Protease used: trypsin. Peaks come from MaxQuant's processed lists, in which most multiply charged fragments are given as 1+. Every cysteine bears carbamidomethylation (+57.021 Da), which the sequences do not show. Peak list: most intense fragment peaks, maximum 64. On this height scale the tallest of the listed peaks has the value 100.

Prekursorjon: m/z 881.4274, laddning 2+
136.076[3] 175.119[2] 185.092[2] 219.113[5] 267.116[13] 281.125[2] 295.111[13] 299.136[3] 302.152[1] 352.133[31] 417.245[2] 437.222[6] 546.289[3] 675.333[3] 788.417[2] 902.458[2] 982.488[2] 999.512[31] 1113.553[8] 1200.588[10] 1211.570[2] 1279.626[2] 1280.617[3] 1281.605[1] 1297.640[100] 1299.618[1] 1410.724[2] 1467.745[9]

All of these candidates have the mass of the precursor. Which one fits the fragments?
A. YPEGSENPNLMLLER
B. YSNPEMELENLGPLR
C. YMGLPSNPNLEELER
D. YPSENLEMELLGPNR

Candidate C.

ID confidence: very strong
Explained peaks: 1297.640 -> y11, 999.512 -> y8, 352.133 -> b3, 295.111 -> b2, 267.116 -> a2, 1200.588 -> y10, 1467.745 -> y13, 1113.553 -> y9, 136.076 -> imm(Y), 299.136 -> internal PSN, 546.289 -> y4, 1280.617 -> y11-17, 675.333 -> y5, 175.119 -> y1, 281.125 -> internal PSN-18, 788.417 -> y6, 902.458 -> y7, 1410.724 -> y12, 1279.626 -> y11-18, 417.245 -> y3, 982.488 -> y8-17, 185.092 -> internal PS, 302.152 -> internal MGL